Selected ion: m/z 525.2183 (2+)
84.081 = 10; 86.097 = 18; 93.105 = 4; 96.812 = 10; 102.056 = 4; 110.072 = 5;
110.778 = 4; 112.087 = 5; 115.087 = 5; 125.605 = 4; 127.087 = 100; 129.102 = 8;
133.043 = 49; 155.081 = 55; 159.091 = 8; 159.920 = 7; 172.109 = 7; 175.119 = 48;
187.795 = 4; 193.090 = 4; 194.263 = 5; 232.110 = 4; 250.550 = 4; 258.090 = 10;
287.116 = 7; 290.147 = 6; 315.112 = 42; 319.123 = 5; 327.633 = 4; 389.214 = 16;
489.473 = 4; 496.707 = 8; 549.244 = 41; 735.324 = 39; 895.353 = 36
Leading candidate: GPC(+57.02)WC(+57.02)VDR (confidence 0.99)
Modifications: carbamidomethylation on C3 and carbamidomethylation on C5; Monoisotopic mass: 1048.4219 Da; Precursor error: +0.2 ppm; Matched intensity: 79%; Bonds covered: 7 of 7; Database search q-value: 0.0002; Residues whose order the peaks leave open: none
Peak identities:
112.087	imm(R-NH3)
127.087	a2
133.043	imm(C(cam))
155.081	b2
159.091	imm(W)
175.119	y1
258.090	PC(+57.02) internal
287.116	a3
290.147	y2
315.112	b3
389.214	y3
496.707	y7²⁺
549.244	y4
735.324	y5
895.353	y6

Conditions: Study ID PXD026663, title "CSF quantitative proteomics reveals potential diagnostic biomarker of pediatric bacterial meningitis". The sample comes from Homo sapiens. Experimental condition: material: cerebrospinal fluid. Enzyme used for proteolysis: trypsin. Acquired on Q Exactive. Multiply charged fragments may be listed at their singly charged m/z, since the data were charge-deconvoluted.